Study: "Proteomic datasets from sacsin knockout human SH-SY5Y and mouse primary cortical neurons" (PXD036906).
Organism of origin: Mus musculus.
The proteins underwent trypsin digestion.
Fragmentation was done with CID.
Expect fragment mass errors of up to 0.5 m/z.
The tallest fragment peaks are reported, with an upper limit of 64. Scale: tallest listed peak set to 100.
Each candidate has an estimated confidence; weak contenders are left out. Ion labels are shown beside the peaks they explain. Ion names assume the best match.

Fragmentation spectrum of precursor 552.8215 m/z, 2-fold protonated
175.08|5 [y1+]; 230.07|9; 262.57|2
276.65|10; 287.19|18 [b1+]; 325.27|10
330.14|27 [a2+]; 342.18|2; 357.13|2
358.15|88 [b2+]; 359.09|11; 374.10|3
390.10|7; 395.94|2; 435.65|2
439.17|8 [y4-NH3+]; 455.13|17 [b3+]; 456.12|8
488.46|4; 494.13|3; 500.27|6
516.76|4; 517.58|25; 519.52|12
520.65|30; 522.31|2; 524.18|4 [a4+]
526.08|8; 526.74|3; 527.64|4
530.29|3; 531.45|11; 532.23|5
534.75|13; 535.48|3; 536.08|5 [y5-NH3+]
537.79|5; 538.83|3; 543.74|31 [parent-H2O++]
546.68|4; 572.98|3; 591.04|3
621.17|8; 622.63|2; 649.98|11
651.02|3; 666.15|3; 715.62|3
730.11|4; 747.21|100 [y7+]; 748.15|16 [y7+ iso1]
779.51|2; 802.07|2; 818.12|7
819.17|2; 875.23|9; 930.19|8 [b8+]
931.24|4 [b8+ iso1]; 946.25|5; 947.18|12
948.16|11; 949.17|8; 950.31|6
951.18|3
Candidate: [TMT6plex]-GAPPPPPSR (99%)
Molecular formula: C47[13C]4H82N13[15N]O13
Monoisotopic mass: 1103.6290 Da
Bond coverage: 4 of 8
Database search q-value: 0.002
Protein match: Actin nucleation-promoting factor WASL (Wasl, Q91YD9)
Protein's organism: Mus musculus
Measured neutral mass: 1103.628 Da
Residues the ladder does not order: P4-S8